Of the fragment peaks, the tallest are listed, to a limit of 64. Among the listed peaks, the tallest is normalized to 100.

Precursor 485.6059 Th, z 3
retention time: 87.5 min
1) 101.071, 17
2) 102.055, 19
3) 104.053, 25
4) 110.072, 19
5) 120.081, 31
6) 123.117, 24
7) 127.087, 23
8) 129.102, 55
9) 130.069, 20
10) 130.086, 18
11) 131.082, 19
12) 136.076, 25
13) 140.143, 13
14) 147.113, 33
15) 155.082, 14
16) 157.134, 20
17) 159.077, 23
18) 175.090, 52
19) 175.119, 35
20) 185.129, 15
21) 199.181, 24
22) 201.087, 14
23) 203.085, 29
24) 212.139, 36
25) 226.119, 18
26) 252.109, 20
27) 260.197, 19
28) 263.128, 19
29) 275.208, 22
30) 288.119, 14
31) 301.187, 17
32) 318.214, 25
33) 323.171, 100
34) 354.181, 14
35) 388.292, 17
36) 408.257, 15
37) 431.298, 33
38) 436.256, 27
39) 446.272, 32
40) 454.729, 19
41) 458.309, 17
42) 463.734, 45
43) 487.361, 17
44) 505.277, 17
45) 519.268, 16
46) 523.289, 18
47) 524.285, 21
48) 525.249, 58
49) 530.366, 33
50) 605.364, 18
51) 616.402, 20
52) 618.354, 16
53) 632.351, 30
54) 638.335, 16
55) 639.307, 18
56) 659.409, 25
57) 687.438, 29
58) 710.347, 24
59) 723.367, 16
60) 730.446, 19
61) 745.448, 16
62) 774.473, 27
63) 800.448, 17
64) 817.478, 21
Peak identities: imm. Q 101.071 | imm. E 102.055 | imm. M 104.053 | y1-18 129.102 | y1-17 130.086 | y1 147.113 | a2 175.090 | b2 203.085 | internal SAE 288.119 | y2-17 301.187 | y2 318.214 | internal PPQ 323.171 | y3 431.298 | internal PPQI 436.256 | internal PPQIS 523.289 | b5 525.249 | y4 530.366 | y11-17^2 618.354 | b6 638.335 | y5 659.409 | y6 730.446 | y7-17 800.448 | y7 817.478
Candidate peptides:
- MAPPQISAEVLK(+43.01)K (prob. 0.90)
Precursor mass error: -0.3 ppm
Intensity explained: 44%
Bonds covered: 9 of 12
Order not shown by the fragments: M1-A2, P3-Q5

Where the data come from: The proteins had been digested by trypsin. Note that the data were acquired on Q Exactive HF with HCD fragmentation.